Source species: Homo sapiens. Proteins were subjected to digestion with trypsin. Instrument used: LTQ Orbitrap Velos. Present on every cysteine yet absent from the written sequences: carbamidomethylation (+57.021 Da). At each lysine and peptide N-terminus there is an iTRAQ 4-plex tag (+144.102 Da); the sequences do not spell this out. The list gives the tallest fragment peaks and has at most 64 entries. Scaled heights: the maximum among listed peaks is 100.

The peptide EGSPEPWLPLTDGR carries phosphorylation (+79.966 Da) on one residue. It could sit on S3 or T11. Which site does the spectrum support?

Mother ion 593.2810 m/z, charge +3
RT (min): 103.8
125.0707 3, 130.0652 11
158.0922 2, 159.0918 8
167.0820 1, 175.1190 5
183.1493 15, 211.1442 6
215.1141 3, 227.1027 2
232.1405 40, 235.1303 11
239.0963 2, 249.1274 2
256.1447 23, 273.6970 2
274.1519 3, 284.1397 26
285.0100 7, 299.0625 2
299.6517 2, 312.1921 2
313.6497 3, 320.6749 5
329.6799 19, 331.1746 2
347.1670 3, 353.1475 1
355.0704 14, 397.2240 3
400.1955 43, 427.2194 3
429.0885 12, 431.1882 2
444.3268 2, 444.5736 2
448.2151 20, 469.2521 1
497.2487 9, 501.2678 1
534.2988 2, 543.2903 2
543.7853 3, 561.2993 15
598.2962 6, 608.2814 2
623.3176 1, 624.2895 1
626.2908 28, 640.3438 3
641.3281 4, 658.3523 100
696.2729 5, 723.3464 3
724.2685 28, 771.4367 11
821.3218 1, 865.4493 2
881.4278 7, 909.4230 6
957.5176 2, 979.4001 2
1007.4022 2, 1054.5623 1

Take y4 at 448.2151, y6 at 658.3523 and b5 at 724.2685: this evidence fits S3 and not T11. It sits on S3: EGS[+79.9663]PEPWLPLTDGR.

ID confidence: firm, 99%
Peak assignments: y1-NH3 (158.0922); imm(W) (159.0918); y1 (175.1190); internal-LP-CO (183.1493); internal-LP (211.1442); y2-NH3 (215.1141); internal-PE (227.1027); y2 (232.1405); internal-PW-CO (256.1447); b1 (274.1519); internal-PW (284.1397); internal-PLT (312.1921); y6-H2O 2+ (320.6749); y6 2+ (329.6799); b2 (331.1746); y3 (347.1670); internal-PWL (397.2240); b3-H3PO4 (400.1955); internal-PLTD (427.2194); y4-NH3 (431.1882); y4 (448.2151); b4-H3PO4 (497.2487); y5-H2O (543.2903); y5 (561.2993); internal-PEPWL (623.3176); b5-H3PO4 (626.2908); y6-H2O (640.3438); y6-NH3 (641.3281); y6 (658.3523); a5 (696.2729); b6-H3PO4 (723.3464); b5 (724.2685); y7 (771.4367); b6 (821.3218); b7-H3PO4 (909.4230); y8 (957.5176); a7 (979.4001); b7 (1007.4022); y9 (1054.5623)